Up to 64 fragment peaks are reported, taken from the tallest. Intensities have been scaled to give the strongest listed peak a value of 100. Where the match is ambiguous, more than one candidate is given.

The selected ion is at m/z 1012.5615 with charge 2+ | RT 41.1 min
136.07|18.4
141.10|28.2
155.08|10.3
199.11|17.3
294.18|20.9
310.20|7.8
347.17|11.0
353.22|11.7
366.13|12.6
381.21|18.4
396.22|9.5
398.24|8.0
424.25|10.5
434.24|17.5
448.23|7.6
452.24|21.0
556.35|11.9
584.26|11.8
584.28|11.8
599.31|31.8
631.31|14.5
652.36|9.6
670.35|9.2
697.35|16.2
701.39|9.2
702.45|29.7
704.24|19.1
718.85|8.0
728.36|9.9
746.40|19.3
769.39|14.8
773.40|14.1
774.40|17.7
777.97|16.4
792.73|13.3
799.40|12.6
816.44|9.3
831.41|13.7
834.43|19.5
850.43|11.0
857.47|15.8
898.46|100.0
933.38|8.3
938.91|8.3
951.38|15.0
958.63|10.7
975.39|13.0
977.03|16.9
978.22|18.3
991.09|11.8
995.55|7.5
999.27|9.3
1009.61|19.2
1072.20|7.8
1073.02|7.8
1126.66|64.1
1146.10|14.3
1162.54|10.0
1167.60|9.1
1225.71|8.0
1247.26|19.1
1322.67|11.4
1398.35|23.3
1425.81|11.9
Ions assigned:
  141.10 a2
  294.18 y2
  381.21 int PPSV
  396.22 int VPQA
  424.25 a5
  434.24 b5-H2O
  452.24 b5
  556.35 int PVLVF
  599.31 b6
  670.35 b7
  702.45 y6
  799.40 b8
  898.46 b9
  977.03 y18^2
  1126.66 y10
  1322.67 b13
  1425.81 y13
Likeliest peptide: APPSVFAEVPQAQPVLVFK, probability 0.90
Modifications: none; Calculated monoisotopic mass: 2023.1142 Da; Intensity explained: 41%; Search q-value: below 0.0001; Source protein: Aspartate aminotransferase, cytoplasmic (GOT1, P17174); Location: 2-20; Observed mass: 2023.108 Da; Order not fixed by the main ion series: P2-V5, P10-Q13, P14-V17, F18-K19

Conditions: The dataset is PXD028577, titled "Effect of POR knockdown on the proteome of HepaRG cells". The origin of the sample is Homo sapiens. Experimental condition: strain: HepaRG; material: differentiated HepaRG cells; genotype: vector control. The protease used was trypsin. Data were collected on 6550 iFunnel Q-TOF LC/MS.